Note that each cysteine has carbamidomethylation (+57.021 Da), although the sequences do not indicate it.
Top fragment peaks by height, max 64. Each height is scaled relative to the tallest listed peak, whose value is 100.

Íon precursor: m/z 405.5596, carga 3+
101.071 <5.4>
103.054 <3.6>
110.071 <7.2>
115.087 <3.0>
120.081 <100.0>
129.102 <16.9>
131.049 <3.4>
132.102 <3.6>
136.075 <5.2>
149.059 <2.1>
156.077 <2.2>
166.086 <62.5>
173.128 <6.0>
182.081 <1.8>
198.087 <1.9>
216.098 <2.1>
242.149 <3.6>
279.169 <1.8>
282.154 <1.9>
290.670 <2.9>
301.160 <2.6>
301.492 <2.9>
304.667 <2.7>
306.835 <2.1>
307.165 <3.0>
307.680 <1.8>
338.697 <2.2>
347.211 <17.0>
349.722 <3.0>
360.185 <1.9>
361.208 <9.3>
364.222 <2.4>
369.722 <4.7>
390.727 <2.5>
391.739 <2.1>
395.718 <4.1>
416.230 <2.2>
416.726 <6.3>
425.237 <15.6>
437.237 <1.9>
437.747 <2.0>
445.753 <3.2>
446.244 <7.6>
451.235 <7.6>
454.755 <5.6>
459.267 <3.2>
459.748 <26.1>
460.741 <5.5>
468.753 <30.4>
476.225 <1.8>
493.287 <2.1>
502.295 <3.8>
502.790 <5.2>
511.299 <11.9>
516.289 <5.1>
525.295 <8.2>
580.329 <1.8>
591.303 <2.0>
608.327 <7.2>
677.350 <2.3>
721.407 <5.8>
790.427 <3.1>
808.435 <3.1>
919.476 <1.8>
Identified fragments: y1+ 166.086, y2+ 279.169, b5+ 608.327, b5++ 304.667, b6+ 721.407, b6++ 361.208, b7++ 425.237, b8++ 468.753, b9++ 525.295, b5-NH3+ 591.303, b7-H2O++ 416.230, b7-NH3++ 416.726, b8-NH3+ 919.476, b8-H2O++ 459.748, b9-H2O++ 516.289, a5+ 580.329, internal QS-H2O 198.087, internal QS 216.098, internal IQ 242.149, immonium Q 101.071, immonium H 110.071, immonium F 120.081
Putative IDs:
1. KDRAHIQSLF	0.99
Modified residues: none | Elemental formula: C54H87N17O15 | Calculated monoisotopic mass: 1213.6568 Da | Bonds covered: 5 of 9 | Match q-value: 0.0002 | Protein: Menin (MEN1, O00255) | Protein's organism: Homo sapiens | Precursor neutral mass: 1213.657 Da

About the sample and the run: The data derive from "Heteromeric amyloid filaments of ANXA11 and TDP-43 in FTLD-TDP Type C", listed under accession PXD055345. Source organism: Homo sapiens. Experimental condition: material: prefrontal cortex, sarkosyl-insoluble filament extract; clinical group: FTLD-TDP type C; extract: sarkosyl-insoluble, chymotrypsin digest; fraction: 4. The proteins underwent chymotrypsin digestion. The instrument was Q Exactive Plus, and the fragmentation method was HCD.